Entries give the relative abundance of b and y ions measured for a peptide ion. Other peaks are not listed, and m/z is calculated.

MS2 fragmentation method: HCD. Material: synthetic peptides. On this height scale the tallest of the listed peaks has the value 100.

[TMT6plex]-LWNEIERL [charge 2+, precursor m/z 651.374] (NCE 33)
132.102 , 5 "y1"
288.203 , 55 "y2"
343.254 , 86 "b1"
417.246 , 14 "y3"
529.334 , 27 "b2"
530.330 , 50 "y4"
585.827 , 100 "b7^2"
643.377 , 55 "b3"
659.372 , 9 "y5"
772.419 , 91 "b4"
773.415 , 45 "y6"
885.503 , 36 "b5"
959.495 , 64 "y7"
1014.546 , 45 "b6"

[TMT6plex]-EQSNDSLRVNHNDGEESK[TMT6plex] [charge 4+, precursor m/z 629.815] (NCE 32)
232.158 , 5 "y2^2"
376.276 , 24 "y1"
463.308 , 71 "y2"
503.925 , 14 "b11^3"
504.246 , 10 "y7^2"
541.939 , 33 "b12^3"
571.962 , 12 "y13^3"
572.775 , 2 "y8^2"
580.282 , 100 "b13^3"
592.350 , 71 "y3"
599.289 , 40 "b14^3"
642.303 , 71 "b15^3"
679.331 , 7 "y10^2"
685.317 , 38 "b16^3"
686.855 , 50 "b10^2"
721.393 , 17 "y4"
755.384 , 48 "b11^2"
778.414 , 43 "y5"
803.373 , 24 "b5"
812.405 , 7 "b12^2"
869.919 , 10 "b13^2"
893.441 , 21 "y6"
898.430 , 5 "b14^2"
962.951 , 10 "b15^2"
1007.484 , 5 "y7"

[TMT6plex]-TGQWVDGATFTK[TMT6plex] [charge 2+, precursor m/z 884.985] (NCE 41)
331.218 , 33 "b1"
376.276 , 47 "y1"
388.239 , 37 "b2"
477.323 , 36 "y2"
516.298 , 100 "b3"
624.392 , 20 "y3"
702.377 , 43 "b4"
725.440 , 17 "y4"
796.477 , 5 "y5"
801.446 , 14 "b5"
853.498 , 27 "y6"
916.473 , 36 "b6"
968.525 , 11 "y7"
973.494 , 14 "b7"
1044.531 , 10 "b8"
1067.593 , 6 "y8"
1145.579 , 4 "b9"
1253.673 , 2 "y9"
1292.647 , 1 "b10"